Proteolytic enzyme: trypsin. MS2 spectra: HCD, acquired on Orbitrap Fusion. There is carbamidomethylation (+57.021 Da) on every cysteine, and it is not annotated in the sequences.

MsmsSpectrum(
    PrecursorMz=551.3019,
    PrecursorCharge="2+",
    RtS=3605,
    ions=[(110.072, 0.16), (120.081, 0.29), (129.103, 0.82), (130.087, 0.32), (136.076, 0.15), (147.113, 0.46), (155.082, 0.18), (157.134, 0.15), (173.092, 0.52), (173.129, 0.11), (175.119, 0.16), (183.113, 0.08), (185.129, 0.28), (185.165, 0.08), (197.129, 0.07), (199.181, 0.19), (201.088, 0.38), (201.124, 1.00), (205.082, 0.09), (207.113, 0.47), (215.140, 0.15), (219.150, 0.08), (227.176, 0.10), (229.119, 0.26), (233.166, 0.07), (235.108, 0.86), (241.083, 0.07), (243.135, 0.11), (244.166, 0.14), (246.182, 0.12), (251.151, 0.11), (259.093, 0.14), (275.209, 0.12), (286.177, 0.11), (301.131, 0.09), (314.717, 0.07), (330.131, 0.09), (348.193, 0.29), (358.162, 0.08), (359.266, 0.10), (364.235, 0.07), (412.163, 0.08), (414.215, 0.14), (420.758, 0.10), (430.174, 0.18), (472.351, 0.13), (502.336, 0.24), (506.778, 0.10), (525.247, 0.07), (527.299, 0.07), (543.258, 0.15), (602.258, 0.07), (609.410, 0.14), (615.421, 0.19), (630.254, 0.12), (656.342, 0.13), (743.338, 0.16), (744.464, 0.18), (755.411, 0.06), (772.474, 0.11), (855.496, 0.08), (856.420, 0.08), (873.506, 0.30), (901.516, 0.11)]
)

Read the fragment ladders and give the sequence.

Charge 2+ and m/z 551.3019 put the neutral mass of the precursor at 1100.589 Da.

With water plus a proton (19.018) as the starting point, the y ladder from the C-terminus reads:
y1 147.113: +128.095 = K
y2 246.182: +99.069 = V
y3 359.266: +113.084 = L/I
y4 472.351: +113.085 = L/I
y5 609.410: +137.059 = H
y6 772.474: +163.064 = Y
y7 901.516: +129.042 = E
Taking the last y ion from MH+ leaves 200.08 = possibly A + E

b series | from N-terminus | start H+ (1.007):
b2 201.088: +200.081 = possibly A + E
b3 330.131: +129.043 = E
b5 630.254: +300.123 = possibly H + Y, or N + W
b6 743.338: +113.084 = L/I
b7 856.420: +113.082 = L/I
Delta mass, final b ion to full peptide (MH+ minus water): 227.17 = possibly K + V

Partial sequence: [200.081 Da]EYHLLVK. L = Leu or Ile.

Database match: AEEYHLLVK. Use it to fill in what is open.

200.081: AE, 200.080 by calculation
Calculated mass 1100.587 Da; observed 1100.589 Da.

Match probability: 99%
Peak labels: 129.103: y1-H2O, 173.092: a2, 147.113: y1, 201.088: b2, 130.087: y1-NH3, 430.174: int EYH, 743.338: b6, 110.072: imm. H, 543.258: int EYHL, 136.076: imm. Y, 414.215: int YHL, 609.410: y5, 472.351: y4, 630.254: b5, 246.182: y2, 901.516: y7, 772.474: y6, 506.778: y8-H2O^2, 359.266: y3, 330.131: b3, 856.420: b7, 412.163: int EYH-H2O, 602.258: a5, 527.299: int YHLL, 364.235: int HLL
Likely co-fragmented peptide: DLEEIGGLKK, 2+, precursor 551.31. Ions: 229.119: b2, 275.209: y2, 358.162: b3, 502.336: y5, 615.421: y6, 744.464: y7, 873.506: y8